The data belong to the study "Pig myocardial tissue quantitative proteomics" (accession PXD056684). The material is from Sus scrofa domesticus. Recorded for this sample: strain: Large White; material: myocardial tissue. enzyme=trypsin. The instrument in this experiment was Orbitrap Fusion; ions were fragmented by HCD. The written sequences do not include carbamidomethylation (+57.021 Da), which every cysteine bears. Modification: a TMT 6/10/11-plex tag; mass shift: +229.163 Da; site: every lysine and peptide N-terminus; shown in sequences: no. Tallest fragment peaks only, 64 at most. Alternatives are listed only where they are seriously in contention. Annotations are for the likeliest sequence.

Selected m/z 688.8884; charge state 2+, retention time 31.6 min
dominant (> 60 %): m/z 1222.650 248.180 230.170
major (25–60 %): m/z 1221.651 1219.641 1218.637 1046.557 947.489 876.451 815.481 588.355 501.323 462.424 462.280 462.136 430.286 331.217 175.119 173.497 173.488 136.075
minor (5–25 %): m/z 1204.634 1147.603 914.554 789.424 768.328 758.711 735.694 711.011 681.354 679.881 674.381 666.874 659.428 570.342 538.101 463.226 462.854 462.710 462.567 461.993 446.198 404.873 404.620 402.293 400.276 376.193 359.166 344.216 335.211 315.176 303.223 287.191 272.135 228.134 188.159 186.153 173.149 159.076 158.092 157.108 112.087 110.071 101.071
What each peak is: y1 = 175.119, y4 = 376.193, y5 = 463.226, y8 = 789.424, y9 = 876.451, y10 = 947.489, y11 = 1046.557, b1 = 331.217, b2 = 430.286, b3 = 501.323, b4 = 588.355, b6 = 815.481, b7 = 914.554, y1-H2O = 157.108, y1-NH3 = 158.092, y3-NH3 = 272.135, y4-NH3 = 359.166, y5-NH3 = 446.198, b4-H2O = 570.342, a1 = 303.223, a2 = 402.293, prec-H2O^2+ = 679.881, imm(Q) = 101.071, imm(R-NH3) = 112.087, whole tag = 230.170
Ranked matches: {"TVASVQVSSGGR": "99%"}
Modified residues: only the fixed ones | Theoretical neutral mass: 1375.7622 Da | Mass error: +0.0 ppm | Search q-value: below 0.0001 | Observed mass: 1375.762 Da | Order not shown by the fragments: V5-Q6, S9-G11